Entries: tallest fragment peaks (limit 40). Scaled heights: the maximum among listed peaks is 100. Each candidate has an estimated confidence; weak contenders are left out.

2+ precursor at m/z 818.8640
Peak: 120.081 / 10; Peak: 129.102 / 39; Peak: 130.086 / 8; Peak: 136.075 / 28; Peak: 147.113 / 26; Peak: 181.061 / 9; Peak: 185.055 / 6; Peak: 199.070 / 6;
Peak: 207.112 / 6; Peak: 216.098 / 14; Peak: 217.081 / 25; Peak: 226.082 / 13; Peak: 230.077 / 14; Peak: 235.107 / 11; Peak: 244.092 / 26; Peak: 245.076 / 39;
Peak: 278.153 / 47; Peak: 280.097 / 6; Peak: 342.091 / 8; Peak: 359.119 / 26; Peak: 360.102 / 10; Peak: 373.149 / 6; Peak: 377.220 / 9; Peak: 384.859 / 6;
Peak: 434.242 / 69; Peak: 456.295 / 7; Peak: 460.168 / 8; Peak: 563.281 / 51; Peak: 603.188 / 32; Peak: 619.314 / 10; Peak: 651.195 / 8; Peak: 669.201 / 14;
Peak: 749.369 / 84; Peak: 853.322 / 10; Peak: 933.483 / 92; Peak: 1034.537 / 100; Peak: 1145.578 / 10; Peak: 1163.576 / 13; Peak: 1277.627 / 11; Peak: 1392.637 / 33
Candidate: N[+0.9840]EDNETLAWEGVMK
Reliability: 95%
Other contenders: none
Calculated mass: 1635.7087 Da; Cleavages seen: 11 of 13; Protein: Transient receptor potential cation channel subfamily M member 8 (TRPM8, Q7Z2W7); Observed mass: 1635.713 Da
Ions assigned: 1034.537 -> y9; 933.483 -> y8; 749.369 -> y6; 434.242 -> y4; 563.281 -> y5; 278.153 -> y2; 245.076 -> b2; 129.102 -> y1-18; 1392.637 -> y12; 603.188 -> b5; 244.092 -> int(NE); 147.113 -> y1; 359.119 -> int(EDN); 217.081 -> a2; 230.077 -> int(DN); 216.098 -> int(NE-28); 1163.576 -> y10; 226.082 -> int(NE-18); 1277.627 -> y11; 1145.578 -> y10-18; 360.102 -> b3; 377.220 -> y3; 130.086 -> y1-17; 342.091 -> b3-18; 460.168 -> int(DNET); 373.149 -> int(WEG)

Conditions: Species of origin: Homo sapiens. Digest: trypsin. Spectra were acquired by HCD fragmentation.